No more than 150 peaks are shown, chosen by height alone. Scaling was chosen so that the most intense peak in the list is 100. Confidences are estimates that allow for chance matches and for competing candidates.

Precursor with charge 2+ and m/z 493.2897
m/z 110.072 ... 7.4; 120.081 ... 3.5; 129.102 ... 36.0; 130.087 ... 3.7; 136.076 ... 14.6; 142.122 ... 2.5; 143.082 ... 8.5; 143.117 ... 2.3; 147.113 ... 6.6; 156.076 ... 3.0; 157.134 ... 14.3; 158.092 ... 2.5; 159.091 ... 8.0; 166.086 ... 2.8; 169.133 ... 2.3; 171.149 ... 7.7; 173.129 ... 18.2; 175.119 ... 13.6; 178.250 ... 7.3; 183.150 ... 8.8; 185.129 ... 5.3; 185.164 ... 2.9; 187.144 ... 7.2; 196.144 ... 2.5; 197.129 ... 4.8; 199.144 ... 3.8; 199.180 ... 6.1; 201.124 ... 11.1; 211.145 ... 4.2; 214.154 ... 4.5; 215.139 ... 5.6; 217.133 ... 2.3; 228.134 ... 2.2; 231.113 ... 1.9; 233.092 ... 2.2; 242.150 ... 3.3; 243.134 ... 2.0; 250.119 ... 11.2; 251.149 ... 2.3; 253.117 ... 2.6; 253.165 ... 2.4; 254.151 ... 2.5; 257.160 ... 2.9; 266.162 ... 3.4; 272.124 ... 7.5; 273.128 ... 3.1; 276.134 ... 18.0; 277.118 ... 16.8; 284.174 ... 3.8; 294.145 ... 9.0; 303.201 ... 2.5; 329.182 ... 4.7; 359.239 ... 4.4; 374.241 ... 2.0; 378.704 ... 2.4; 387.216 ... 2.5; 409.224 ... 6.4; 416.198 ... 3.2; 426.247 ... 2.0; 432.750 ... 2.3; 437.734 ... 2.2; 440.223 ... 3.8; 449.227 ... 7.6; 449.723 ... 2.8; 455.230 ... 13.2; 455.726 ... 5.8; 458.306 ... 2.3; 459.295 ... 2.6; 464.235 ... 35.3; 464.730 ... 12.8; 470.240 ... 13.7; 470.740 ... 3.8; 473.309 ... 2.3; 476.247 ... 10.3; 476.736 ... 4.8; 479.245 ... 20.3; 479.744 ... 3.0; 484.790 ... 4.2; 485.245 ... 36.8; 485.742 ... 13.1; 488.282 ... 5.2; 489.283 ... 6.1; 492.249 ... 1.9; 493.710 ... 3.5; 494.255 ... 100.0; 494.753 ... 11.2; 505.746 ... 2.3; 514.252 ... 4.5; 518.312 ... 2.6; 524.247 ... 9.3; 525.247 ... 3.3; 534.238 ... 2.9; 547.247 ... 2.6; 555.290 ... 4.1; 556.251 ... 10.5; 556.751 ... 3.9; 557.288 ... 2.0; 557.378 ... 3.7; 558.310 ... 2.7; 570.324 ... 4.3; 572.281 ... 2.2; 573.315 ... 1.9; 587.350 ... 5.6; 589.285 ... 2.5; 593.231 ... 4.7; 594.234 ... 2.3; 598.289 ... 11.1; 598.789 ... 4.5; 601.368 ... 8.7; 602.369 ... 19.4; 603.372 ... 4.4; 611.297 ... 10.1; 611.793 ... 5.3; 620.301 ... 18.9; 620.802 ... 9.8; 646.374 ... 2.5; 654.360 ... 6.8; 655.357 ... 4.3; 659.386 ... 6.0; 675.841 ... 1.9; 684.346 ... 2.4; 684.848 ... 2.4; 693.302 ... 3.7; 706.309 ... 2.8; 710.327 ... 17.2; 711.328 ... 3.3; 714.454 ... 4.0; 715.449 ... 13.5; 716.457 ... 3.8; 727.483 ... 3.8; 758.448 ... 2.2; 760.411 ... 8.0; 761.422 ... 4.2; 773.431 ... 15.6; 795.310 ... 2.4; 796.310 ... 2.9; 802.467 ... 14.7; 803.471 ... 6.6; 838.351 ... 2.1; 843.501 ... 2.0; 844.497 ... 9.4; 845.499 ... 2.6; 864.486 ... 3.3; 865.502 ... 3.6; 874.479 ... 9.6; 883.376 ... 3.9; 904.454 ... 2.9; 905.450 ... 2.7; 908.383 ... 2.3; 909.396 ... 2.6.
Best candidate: AAEIIEALR
How sure: 0.85
Other possibilities: -
Matched intensity: 6%
Bond coverage: 6 of 8
Precursor neutral mass: 984.565 Da
Termini: one end was not made by the enzyme
Order not shown by the fragments: A7-L8
Assigned peaks:
- 175.119: y(1)
- 359.239: y(3)
- 488.282: y(4)
- 601.368: y(5)
- 714.454: y(6)
- 843.501: y(7)
- 143.082: b(2)
- 272.124: b(3)
- 158.092: y(1)-17
- 273.128: b(3) iso1

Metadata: The sample was prepared from Moorella thermoacetica ATCC 39073. Sample details: strain: ATCC 39073. Digestion: trypsin. Instrument used: Orbitrap Fusion Lumos. Fragmentation used: HCD.